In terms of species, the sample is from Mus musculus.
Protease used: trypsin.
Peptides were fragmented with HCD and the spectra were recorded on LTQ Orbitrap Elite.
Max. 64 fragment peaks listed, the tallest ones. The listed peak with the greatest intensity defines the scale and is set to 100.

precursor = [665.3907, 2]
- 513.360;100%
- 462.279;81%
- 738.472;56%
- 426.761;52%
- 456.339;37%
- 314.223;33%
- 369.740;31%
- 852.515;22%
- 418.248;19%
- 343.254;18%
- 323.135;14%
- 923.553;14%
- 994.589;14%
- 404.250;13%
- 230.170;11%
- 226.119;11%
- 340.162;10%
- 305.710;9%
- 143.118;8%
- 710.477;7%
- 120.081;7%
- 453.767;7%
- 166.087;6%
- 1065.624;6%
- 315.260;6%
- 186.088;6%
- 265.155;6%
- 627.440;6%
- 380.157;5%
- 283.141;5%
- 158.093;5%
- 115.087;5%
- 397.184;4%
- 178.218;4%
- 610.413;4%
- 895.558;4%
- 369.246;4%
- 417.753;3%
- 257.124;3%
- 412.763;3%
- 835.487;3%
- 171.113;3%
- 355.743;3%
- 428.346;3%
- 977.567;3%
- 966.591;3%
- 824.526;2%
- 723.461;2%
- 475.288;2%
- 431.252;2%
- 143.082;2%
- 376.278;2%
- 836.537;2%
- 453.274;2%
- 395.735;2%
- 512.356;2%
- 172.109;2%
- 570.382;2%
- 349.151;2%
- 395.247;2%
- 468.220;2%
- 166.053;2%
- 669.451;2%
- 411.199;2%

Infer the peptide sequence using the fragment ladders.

Precursor record: m/z 665.3907 | charge 2+ | neutral mass 1328.767 Da.

b ions: N-terminus first, starting mass one proton (1.007):
b1 343.254: +342.247 = L/I with the terminal +229.16
b2 456.339: +113.085 = L/I
b3 513.360: +57.021 = G
b4 610.413: +97.053 = P
b5 738.472: +128.059 = Q
b6 852.515: +114.043 = N
b7 923.553: +71.038 = A
b8 994.589: +71.036 = A
b9 1065.624: +71.035 = A
Final b -> MH+ less water: 246.14 = a gap that fits F + V (order open)

These singly charged ions give only part of the sequence: [TMT6plex]-LLGPQNAAA<gap 246.14>. Read L as L or I.

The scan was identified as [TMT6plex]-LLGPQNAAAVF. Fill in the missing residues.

VF accounts for the 246.14 gap (calc. 246.137).
Calculated mass 1328.766 Da; observed 1328.767 Da.

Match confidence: secure, 99%
Explained peaks:
b3+ 513.360
b5+ 738.472
b2+ 456.339
b6+ 852.515
b1+ 343.254
b7+ 923.553
b8+ 994.589
cleaved tag 230.170
int PQ 226.119
int PQN 340.162
int LG-CO 143.118
a5+ 710.477
imm. F 120.081
y1+ 166.087
b9+ 1065.624
a1+ 315.260
int NA 186.088
y2+ 265.155
int GPQ 283.141
int NA-CO 158.093
int AA-CO 115.087
int GPQN 397.184
b4+ 610.413
a7+ 895.558
int NAA 257.124
b6-NH3+ 835.487
int LG 171.113
a2+ 428.346
b8-NH3+ 977.567
a8+ 966.591
int AA 143.082
int PQNA 411.199